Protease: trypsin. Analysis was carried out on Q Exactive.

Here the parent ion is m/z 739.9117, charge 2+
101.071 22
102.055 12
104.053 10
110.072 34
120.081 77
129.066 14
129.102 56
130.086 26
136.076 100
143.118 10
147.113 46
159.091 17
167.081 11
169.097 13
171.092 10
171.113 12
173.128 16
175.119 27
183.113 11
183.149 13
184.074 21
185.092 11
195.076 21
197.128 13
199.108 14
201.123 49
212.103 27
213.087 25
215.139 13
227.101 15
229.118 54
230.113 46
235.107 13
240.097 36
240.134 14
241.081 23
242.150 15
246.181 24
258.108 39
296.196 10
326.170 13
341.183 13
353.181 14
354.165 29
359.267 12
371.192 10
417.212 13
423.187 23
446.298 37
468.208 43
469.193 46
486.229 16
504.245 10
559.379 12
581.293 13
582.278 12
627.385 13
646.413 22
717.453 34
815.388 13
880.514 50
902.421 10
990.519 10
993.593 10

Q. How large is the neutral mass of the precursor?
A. Take the m/z, subtract 1.00728, multiply what remains by 2, and you get 1477.809 Da.

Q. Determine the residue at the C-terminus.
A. It is lysine (K).

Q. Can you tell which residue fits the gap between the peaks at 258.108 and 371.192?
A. The residue matching the gap of 113.084 is leucine or isoleucine (L/I), residue mass 113.084.

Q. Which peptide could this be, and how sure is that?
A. QELDIYASISLVK
Probability correct: 99%

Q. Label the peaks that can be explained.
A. 101.071: a1, 102.055: imm(E), 129.102: y1-H2O, 130.086: y1-NH3, 136.076: imm(Y), 147.113: y1, 173.128: internal SI-CO, 183.113: internal SI-H2O, 201.123: internal SI, 229.118: internal LD, 230.113: a2, 235.107: internal YA, 240.097: b2-H2O, 241.081: b2-NH3, 246.181: y2, 258.108: b2, 353.181: b3-H2O, 354.165: b3-NH3, 359.267: y3, 371.192: b3, 446.298: y4, 468.208: b4-H2O, 469.193: b4-NH3, 559.379: y5, 581.293: b5-H2O, 582.278: b5-NH3, 646.413: y6, 717.453: y7, 815.388: b7-H2O, 880.514: y8, 902.421: b8-H2O, 993.593: y9

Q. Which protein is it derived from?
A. Isocitrate dehydrogenase [NAD] subunit 1, mitochondrial (tca-6, Q7SFV4), residues 135 to 147.

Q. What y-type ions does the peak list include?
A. y1, y2, y3, y4, y5, y6, y7, y8 and y9.

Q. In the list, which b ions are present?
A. b2 and b3.